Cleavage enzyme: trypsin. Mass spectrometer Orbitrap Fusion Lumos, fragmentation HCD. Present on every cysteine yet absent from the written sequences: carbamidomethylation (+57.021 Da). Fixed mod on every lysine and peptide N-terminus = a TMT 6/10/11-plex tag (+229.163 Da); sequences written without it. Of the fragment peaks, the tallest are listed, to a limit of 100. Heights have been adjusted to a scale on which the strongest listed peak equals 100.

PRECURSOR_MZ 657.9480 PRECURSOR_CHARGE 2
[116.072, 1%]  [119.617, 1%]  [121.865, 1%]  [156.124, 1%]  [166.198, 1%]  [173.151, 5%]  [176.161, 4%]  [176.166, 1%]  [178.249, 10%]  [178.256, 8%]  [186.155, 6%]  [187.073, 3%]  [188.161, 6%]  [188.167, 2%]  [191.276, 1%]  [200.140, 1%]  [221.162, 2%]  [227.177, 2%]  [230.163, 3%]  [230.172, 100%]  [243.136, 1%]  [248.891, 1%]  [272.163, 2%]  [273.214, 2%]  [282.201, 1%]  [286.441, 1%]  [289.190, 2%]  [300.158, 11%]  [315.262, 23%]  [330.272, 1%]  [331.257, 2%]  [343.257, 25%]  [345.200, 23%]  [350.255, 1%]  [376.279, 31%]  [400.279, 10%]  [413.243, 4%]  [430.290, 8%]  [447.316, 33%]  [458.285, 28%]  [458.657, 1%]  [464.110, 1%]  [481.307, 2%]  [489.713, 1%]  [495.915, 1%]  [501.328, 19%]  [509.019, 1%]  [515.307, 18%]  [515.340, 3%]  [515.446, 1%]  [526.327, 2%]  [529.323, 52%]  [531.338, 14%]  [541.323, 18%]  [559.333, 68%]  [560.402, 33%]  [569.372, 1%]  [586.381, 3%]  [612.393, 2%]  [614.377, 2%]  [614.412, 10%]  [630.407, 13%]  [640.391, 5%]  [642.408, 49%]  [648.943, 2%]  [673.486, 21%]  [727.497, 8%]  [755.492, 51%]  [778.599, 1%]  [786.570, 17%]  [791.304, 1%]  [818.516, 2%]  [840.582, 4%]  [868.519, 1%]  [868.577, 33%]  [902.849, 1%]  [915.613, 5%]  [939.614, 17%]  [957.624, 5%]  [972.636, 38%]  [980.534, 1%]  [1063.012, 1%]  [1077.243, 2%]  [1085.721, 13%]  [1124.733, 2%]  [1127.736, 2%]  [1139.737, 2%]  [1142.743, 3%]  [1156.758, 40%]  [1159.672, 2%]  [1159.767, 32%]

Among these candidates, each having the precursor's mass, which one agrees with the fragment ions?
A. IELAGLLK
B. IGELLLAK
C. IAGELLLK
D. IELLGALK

B. Matched b and y fragment ions: 4 for A, 14 for B, 4 for C and 6 for D.

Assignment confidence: confident, 99%
Identified fragments: 187.073: int. GE, 227.177: int. LL, 230.172: whole tag, 243.136: int. EL, 300.158: int. GEL, 315.262: a1+, 343.257: b1+, 376.279: y1+, 400.279: b2+, 413.243: int. GELL, 430.290: y2-NH3+, 447.316: y2+, 501.328: a3+, 529.323: b3+, 560.402: y3+, 614.412: a4+, 642.408: b4+, 648.943: p-H2O++, 673.486: y4+, 727.497: a5+, 755.492: b5+, 786.570: y5+, 840.582: a6+, 868.577: b6+, 915.613: y6+, 939.614: b7+, 972.636: y7+